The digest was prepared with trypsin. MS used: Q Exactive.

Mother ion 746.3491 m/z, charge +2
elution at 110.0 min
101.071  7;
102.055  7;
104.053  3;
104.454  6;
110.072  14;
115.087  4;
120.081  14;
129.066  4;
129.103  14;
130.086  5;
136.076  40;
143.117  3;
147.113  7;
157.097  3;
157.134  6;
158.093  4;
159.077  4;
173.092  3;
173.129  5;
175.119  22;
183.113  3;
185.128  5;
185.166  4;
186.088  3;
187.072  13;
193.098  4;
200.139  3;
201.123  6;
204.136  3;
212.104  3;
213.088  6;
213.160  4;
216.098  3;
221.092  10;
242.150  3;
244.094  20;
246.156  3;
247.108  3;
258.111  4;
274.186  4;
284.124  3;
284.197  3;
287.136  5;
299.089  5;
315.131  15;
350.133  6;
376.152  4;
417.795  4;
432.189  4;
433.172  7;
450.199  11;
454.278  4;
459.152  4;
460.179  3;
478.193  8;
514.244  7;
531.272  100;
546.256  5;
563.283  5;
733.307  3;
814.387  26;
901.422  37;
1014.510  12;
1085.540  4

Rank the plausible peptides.
YGEGAISPADPC[Carbamidomethyl]VR [confident]

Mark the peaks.
531.272 y4 | 136.076 immonium Y | 901.422 y8 | 814.387 y7 | 175.119 y1 | 244.094 GEG internal | 315.131 GEGA internal | 187.072 GE internal | 1014.510 y9 | 450.199 a5 | 221.092 b2 | 478.193 b5 | 102.055 immonium E | 514.244 y4-NH3 | 101.071 GA-CO internal | 213.088 DP internal | 350.133 b3 | 157.134 AI-CO internal | 201.123 IS internal | 185.128 AI internal | 173.129 IS-CO internal | 193.098 a2 | 274.186 y2 | 129.066 GA internal | 158.093 y1-NH3 | 1085.540 y10 | 159.077 GE-CO internal | 460.179 b5-H2O | 242.150 GAI internal | 284.124 PAD internal | 183.113 IS-H2O internal

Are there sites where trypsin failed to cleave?
Missed sites: 0.

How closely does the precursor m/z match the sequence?
The expected m/z is 746.3485, making the error +0.9 ppm.

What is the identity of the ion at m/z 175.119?
m/z 175.119 is due to y1, that is, the last residue (R), charge 1+.